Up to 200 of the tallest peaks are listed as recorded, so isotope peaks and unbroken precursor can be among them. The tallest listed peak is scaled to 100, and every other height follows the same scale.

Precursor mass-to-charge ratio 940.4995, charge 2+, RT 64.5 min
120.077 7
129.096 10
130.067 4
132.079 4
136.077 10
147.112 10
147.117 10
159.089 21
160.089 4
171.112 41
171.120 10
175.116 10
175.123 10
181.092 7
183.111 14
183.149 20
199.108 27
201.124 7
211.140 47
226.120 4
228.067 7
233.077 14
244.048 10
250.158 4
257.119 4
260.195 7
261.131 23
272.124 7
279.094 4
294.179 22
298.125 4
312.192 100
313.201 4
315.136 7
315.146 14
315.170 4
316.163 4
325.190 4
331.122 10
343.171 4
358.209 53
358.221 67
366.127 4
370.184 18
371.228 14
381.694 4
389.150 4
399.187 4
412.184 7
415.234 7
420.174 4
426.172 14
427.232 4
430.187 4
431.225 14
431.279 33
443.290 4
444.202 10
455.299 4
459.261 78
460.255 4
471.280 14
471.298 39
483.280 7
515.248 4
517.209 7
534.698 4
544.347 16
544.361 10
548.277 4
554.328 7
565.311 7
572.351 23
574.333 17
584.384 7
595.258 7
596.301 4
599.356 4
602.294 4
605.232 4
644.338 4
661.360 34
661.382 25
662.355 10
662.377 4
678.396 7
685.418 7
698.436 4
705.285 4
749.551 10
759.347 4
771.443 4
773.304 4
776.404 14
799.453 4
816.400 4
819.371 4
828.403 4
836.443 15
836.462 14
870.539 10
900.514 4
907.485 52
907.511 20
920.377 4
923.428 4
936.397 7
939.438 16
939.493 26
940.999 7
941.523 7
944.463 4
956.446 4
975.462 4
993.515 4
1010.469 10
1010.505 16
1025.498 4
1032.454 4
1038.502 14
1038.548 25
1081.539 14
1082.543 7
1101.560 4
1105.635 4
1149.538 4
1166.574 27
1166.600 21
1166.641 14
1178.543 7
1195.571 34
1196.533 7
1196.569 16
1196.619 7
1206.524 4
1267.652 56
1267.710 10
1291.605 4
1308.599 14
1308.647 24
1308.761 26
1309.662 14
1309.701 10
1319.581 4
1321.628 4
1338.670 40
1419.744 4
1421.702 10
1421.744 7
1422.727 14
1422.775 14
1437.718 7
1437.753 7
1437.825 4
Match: TPLFIINAAYDSWQIK (confidence 99%)
Chemical formula: C90H134N20O24
Calculated monoisotopic mass: 1878.9880 Da
Precursor mass error: -1.9 ppm
Cleavages seen: 12 of 15
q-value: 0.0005
Neutral mass: 1878.984 Da
Order taken from the database: T1-P2, A9-Y10, W13-Q14
Annotation: imm(Y) 136.077, y1 147.112, imm(W) 159.089, imm(W) isotope 160.089, a2 171.112, b2-H2O 181.092, b2 199.108, y2 260.195, b3-H2O 294.179, b3 312.192, b3 isotope 313.201, internal-PLF 358.209, internal-YDS 366.127, y3-NH3 371.228, internal-DSW 389.150, b4 459.261, internal-PLFI 471.298, internal-DSWQ 517.209, a5 544.347, b5-H2O 554.328, b5 572.351, y4 574.333, internal-PLFII 584.384, y5-NH3 644.338, y5 661.360, y5 isotope 662.355, b6 685.418, y6-NH3 759.347, y6 776.404, b7 799.453, b8 870.539, y8 1010.505, y9 1081.539, y9 isotope 1082.543, y10-NH3 1178.543, y10 1195.571, y10 isotope 1196.569, y11-NH3 1291.605, y11 1308.647, y11 isotope 1309.662, y12 1421.744

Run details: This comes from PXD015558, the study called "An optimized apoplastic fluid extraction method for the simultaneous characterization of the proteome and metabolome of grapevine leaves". Taxon: Vitis vinifera. Conditions of this sample: material: leaf apoplastic fluid; extract: apoplastic proteins, methanol/ammonium acetate precipitated, in-gel trypsin digest. Cleaved with trypsin. Instrument used: TripleTOF 6600.